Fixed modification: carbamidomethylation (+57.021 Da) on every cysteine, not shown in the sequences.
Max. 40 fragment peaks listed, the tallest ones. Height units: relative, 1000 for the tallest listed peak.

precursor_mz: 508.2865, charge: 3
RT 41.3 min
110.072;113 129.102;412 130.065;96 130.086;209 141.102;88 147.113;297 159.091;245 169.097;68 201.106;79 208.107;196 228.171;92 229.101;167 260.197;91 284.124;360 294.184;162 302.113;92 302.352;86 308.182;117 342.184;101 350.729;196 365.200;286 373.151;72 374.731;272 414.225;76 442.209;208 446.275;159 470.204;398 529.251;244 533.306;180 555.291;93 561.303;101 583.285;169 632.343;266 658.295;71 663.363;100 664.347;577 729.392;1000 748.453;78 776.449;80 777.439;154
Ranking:
* QPVKPMLPADWIK | 0.99
Modifications: none; Mass error: -0.1 ppm; Explained intensity: 77%; Backbone bonds with an ion: 6 of 12; Stretches of unproven order: Q1-L7
Assignments:
110.072;113[unassigned] 129.102;412[y1-H2O] 130.065;96[unassigned] 130.086;209[y1-NH3] 141.102;88[int(PA-CO)] 147.113;297[y1] 159.091;245[imm W] 169.097;68[int(PA)] 201.106;79[int(PM-CO)] 208.107;196[b2-H2O] 228.171;92[int(VK)] 229.101;167[int(PM)] 260.197;91[y2] 284.124;360[int(PAD)] 294.184;162[unassigned] 302.113;92[int(DW)] 302.352;86[unassigned] 308.182;117[unassigned] 342.184;101[int(PML)] 350.729;196[unassigned] 365.200;286[y6++] 373.151;72[int(ADW)] 374.731;272[unassigned] 414.225;76[unassigned] 442.209;208[unassigned] 446.275;159[y3] 470.204;398[int(PADW)] 529.251;244[unassigned] 533.306;180[b5-NH3] 555.291;93[unassigned] 561.303;101[y4] 583.285;169[int(PADWI)] 632.343;266[y5] 658.295;71[unassigned] 663.363;100[b6-H2O] 664.347;577[b6-NH3] 729.392;1000[y6] 748.453;78[unassigned] 776.449;80[b7-H2O] 777.439;154[b7-NH3]

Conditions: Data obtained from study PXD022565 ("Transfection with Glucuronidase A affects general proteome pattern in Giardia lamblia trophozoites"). Source species: Giardia duodenalis assemblage B. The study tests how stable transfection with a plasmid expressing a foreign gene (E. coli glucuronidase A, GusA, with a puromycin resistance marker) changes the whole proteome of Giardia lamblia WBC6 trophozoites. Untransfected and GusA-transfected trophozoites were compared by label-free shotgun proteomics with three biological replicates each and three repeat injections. Conditions of this sample: strain: WBC6; material: trophozoites; genotype: wild type (untransfected); medium: modified TYI-S-33. The enzyme used for digestion was trypsin. Mass spectrometer Q Exactive HF, fragmentation HCD.